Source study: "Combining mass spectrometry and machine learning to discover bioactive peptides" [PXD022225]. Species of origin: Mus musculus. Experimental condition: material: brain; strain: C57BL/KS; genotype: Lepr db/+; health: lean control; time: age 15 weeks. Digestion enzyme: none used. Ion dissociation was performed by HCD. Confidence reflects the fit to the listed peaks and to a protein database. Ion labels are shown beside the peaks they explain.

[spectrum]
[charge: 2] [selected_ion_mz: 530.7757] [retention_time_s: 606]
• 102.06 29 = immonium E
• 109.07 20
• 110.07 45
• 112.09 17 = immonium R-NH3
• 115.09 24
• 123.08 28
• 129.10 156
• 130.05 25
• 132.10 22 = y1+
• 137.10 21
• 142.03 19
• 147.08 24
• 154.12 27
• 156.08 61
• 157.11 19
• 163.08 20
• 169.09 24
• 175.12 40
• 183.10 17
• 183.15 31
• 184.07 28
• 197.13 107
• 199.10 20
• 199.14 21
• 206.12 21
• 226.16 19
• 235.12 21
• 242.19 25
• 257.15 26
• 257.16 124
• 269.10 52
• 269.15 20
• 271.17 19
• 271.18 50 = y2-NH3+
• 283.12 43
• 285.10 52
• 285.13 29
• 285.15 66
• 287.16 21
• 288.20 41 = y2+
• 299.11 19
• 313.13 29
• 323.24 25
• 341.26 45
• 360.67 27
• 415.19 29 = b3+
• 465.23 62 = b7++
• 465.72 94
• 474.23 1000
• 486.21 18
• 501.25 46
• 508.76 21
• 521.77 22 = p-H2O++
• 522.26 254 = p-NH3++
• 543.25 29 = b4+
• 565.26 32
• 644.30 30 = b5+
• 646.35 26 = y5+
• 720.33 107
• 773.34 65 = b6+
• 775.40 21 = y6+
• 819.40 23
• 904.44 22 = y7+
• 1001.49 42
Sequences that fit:
- REEQTERL (prob. 99%)
Calculated mass: 1059.5309 Da
Mass error: +5.6 ppm
Protein: Clathrin light chain A (Clta, O08585)
Position in protein: 113-120
Measured neutral mass: 1059.537 Da
Stretches of unproven order: none